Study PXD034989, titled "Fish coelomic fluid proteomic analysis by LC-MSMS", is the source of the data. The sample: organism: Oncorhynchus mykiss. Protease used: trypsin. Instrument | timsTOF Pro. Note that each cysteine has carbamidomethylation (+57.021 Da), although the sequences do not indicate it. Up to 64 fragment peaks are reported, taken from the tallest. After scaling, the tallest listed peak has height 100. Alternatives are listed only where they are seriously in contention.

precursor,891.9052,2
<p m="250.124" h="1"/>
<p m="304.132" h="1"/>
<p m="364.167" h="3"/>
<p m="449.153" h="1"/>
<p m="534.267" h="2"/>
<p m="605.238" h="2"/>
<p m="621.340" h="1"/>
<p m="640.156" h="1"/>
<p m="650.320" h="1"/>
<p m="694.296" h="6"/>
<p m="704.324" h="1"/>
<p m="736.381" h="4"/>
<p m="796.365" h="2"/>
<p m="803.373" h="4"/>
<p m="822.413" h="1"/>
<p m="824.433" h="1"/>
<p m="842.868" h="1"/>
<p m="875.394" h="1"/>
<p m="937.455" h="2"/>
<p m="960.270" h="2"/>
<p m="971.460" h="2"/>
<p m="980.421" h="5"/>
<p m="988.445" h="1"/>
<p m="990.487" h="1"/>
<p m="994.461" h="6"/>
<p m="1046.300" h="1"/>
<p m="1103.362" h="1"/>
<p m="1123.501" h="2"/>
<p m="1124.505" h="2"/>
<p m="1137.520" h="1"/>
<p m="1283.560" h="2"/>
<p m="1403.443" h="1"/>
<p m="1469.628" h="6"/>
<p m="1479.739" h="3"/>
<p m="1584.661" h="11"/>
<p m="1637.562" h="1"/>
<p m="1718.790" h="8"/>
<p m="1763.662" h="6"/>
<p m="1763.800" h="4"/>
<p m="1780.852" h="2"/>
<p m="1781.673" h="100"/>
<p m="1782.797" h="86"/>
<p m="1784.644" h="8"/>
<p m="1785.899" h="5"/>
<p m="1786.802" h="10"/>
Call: VVDWM[+15.9949]RGQTCGLCGK (prob. 90%)
Elemental formula: C73H119N23O23S3
Ions assigned:
364.167 → y3
534.267 → y5
694.296 → y6
803.373 → b6
980.421 → y9
1283.560 → y11
1469.628 → y12
1584.661 → y13
1782.797 → precursor